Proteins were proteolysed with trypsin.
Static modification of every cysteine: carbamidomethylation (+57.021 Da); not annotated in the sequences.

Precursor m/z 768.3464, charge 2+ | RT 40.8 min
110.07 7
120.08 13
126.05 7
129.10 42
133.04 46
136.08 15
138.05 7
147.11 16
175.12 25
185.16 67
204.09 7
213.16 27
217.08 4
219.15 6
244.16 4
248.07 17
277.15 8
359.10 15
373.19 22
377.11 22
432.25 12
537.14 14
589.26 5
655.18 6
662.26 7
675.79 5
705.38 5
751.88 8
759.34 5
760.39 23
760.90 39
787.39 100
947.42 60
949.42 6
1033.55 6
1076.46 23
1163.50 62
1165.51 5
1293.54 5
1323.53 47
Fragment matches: y1 +R = 175.12, y4 +SAV = 432.25, y7 +PEE = 787.39, y8 +C = 947.42, y9 +E = 1076.46, y10 +S = 1163.50, y11 +C = 1323.53, y11++ = 662.26, b2 +VI = 213.16, b3 +C = 373.19, b5 +SE = 589.26, a2 = 185.16, precursor-H2O++ = 759.34, int. SE = 217.08, int. CS = 248.07, int. CSE-H2O = 359.10, int. CSE = 377.11, int. CSEC = 537.14, imm. C(cam) = 133.04
Matches:
1) VICSECPEESAVR - secure
PTMs: only the fixed ones
Precursor mass error: +1.7 ppm
Intensity explained: 71%
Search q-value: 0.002
Order taken from the database: V1-I2, P7-E9, S10-V12